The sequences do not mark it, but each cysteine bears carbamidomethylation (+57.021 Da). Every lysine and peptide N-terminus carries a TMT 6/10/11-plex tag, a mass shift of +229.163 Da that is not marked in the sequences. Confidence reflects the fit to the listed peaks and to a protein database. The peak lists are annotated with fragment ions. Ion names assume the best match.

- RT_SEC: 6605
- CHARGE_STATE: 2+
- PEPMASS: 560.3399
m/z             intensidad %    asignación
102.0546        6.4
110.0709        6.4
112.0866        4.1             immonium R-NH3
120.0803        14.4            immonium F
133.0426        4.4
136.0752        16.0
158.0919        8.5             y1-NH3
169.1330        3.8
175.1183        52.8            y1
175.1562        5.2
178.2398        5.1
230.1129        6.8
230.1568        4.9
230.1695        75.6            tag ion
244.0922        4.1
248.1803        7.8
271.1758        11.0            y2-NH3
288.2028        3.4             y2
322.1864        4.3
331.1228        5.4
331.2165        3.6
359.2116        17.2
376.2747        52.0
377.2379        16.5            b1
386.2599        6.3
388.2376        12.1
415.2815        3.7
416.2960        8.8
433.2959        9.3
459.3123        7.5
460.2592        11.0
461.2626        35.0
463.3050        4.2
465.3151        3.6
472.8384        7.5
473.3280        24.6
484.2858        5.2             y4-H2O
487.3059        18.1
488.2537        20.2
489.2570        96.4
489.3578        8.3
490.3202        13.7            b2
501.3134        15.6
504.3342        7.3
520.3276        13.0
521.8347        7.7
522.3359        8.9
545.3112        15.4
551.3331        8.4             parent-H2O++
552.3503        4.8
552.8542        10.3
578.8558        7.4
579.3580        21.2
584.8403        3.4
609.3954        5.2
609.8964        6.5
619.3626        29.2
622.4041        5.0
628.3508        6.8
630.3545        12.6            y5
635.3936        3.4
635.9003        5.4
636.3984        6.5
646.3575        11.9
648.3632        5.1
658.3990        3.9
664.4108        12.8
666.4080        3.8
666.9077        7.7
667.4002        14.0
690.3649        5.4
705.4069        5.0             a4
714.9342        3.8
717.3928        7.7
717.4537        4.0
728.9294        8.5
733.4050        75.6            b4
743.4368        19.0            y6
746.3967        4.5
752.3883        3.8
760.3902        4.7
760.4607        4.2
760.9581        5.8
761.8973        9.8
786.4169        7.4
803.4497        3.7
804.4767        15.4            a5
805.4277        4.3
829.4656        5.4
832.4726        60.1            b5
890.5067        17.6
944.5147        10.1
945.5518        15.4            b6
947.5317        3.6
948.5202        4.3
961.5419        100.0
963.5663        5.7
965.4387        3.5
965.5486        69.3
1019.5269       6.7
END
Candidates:
1) FLQDVLR, medium

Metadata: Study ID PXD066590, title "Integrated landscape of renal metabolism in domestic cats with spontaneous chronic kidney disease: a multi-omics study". The biological material was derived from Felis catus. Experimental condition: material: kidney cortex. The proteins were cleaved with trypsin. The experiment used Orbitrap Fusion Lumos as its mass spectrometer.